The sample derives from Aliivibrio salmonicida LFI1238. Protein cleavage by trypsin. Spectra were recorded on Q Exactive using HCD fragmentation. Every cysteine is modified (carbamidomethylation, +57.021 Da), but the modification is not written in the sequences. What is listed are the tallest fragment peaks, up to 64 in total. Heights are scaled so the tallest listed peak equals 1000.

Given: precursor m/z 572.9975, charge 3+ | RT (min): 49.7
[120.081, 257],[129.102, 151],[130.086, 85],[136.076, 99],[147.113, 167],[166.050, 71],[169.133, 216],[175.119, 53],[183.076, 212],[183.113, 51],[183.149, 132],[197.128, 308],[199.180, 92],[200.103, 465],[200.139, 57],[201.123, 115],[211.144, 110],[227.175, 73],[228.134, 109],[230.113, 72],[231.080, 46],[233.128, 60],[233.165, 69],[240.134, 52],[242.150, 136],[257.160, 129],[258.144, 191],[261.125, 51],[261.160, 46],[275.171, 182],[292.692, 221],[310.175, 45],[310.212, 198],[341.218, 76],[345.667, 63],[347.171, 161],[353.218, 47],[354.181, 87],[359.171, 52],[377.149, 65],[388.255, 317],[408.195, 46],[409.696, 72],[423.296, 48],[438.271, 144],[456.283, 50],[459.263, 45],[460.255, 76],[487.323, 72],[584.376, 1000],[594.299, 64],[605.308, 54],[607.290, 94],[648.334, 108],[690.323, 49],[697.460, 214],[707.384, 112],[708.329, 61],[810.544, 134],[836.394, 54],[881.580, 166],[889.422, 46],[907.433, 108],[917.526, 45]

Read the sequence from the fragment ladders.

The precursor m/z of 572.9975 at charge 3+ translates to a neutral mass of 1715.971 Da.

y-ion series, C-terminus onward, starting at 19.018 (water plus a proton):
y1 147.113: +128.095 = K
y2 275.171: +128.058 = Q
y3 388.255: +113.084 = L/I
y4 487.323: +99.068 = V
y5 584.376: +97.053 = P
y6 697.460: +113.084 = L/I
y7 810.544: +113.084 = L/I
y8 881.580: +71.036 = A
Intact peptide (MH+) less the final y ion: 835.40 = a gap (residues unknown)

b ladder, read from the N-terminal end, beginning with a proton (1.007):
b2 200.103: +199.096 = a gap (could be A + Q, in either order)
b3 347.171: +147.068 = F
b4 460.255: +113.084 = L/I
b5 607.290: +147.035 = M(+15.99)
b7 836.394: +229.104 = a gap (could be Q + T, in either order)
b8 907.433: +71.039 = A

Partial sequence: [gap 199.096]FLM[+15.9949][gap 229.104]ALLPVLQK. Any L could be I.

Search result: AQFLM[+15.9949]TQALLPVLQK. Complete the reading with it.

The gap of 199.096 is AQ, calculated 199.096.
The gap of 229.104 is TQ, calculated 229.106.
Total: 1715.964 Da calculated, 1715.971 Da from the precursor.

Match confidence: 0.99
Labelled peaks: 120.08 [imm. F], 129.10 [y1-H2O], 130.09 [y1-NH3], 147.11 [y1], 169.13 [int. PV-CO], 183.08 [b2-NH3], 183.15 [int. LP-CO], 197.13 [int. PV], 199.18 [int. LL-CO], 200.10 [b2], 211.14 [int. LP], 227.18 [int. LL], 230.11 [int. TQ], 233.17 [int. FL-CO], 242.15 [int. LQ], 257.16 [y2-H2O], 258.14 [y2-NH3], 261.13 [int. LM[+15.9949]], 261.16 [int. FL], 275.17 [y2], 292.69 [y5(2+)], 310.21 [int. LPV], 341.22 [int. VLQ], 347.17 [b3], 377.15 [int. M[+15.9949]TQ], 388.26 [y3], 408.20 [int. FLM[+15.9949]], 423.30 [int. LLPV], 438.27 [int. PVLQ], 460.26 [b4], 487.32 [y4], 584.38 [y5], 607.29 [b5], 690.32 [b6-H2O], 697.46 [y6], 810.54 [y7], 836.39 [b7], 881.58 [y8], 889.42 [b8-H2O], 907.43 [b8]